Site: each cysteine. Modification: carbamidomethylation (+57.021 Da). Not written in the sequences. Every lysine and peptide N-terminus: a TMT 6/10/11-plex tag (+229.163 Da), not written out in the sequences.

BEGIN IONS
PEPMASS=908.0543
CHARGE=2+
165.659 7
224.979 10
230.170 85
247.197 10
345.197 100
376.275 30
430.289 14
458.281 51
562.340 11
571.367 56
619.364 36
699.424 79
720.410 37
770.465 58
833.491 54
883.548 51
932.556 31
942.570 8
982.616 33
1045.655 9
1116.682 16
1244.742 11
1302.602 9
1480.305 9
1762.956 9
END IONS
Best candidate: DILQALVLTGGEK (prob. 99%)
PTMs: only the fixed ones | Chemical formula: C76[13C]8H145N17[15N]2O24 | Source protein: 5'-AMP-activated protein kinase subunit gamma-1 (PRKAG1, P54619) | Residues: 317-329 | Organism: Homo sapiens | Order not fixed by the main ion series: G11-E12
Peaks accounted for:
230.17  intact tag
345.20  b1
376.28  y1
430.29  a2
458.28  b2
562.34  y3
571.37  b3
619.36  y4
699.42  b4
720.41  y5
770.47  b5
833.49  y6
883.55  b6
932.56  y7
982.62  b7
1045.66  y8
1116.68  y9
1244.74  y10

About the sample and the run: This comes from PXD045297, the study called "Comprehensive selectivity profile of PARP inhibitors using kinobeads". The material is from Homo sapiens. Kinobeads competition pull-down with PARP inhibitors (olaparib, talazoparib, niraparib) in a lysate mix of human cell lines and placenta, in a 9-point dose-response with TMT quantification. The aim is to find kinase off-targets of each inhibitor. Lysate mix (HEK293, K-562, placenta, HepG2) incubated with kinobeads and inhibitor dose series (30 uM start, 5-fold dilution); TMT labelled, no offline fractionation, Orbitrap LC-MS/MS. enzyme=trypsin.